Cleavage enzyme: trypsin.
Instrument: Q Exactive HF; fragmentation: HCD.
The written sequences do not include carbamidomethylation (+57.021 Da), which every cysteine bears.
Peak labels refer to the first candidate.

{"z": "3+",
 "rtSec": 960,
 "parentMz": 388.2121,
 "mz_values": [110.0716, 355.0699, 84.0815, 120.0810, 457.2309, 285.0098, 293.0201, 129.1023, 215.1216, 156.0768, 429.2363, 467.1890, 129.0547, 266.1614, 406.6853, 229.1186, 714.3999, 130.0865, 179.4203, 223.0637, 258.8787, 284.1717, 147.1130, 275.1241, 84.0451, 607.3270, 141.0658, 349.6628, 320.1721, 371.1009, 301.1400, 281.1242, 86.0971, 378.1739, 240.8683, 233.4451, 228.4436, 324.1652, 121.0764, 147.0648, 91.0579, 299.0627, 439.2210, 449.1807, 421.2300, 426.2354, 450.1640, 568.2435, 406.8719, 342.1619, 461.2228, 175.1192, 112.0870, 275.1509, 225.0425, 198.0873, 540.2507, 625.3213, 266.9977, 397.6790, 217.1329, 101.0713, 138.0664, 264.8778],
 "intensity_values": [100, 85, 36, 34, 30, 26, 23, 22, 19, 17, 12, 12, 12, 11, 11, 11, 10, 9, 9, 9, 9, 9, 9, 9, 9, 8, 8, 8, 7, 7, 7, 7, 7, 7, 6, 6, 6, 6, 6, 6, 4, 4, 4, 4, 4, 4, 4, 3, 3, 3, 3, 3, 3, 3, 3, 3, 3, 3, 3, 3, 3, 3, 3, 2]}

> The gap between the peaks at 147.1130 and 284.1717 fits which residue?
A difference of 137.0587 is observed; it matches histidine (H), residue mass 137.0589.

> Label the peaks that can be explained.
y1: 147.11
y2: 284.17
y3: 421.23
y5: 607.33
b2: 320.17
b3: 457.23
b3++: 229.12
y1-H2O: 129.10
y1-NH3: 130.09
y2-H2O: 266.16
b3-H2O: 439.22
b5-H2O: 625.32
a3: 429.24
internal HVS: 324.17
internal SVHH: 461.22
imm. K-NH3: 84.08
imm. H: 110.07
imm. R-NH3: 112.09

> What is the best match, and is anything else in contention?
* RYHVSVHHK | 99%

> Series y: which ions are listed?
y1, y2, y3 and y5.

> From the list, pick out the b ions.
b2 and b3.

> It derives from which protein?
Mitogen-activated protein kinase kinase kinase 3 (MAP3K3, Q99759), residues 278 to 286.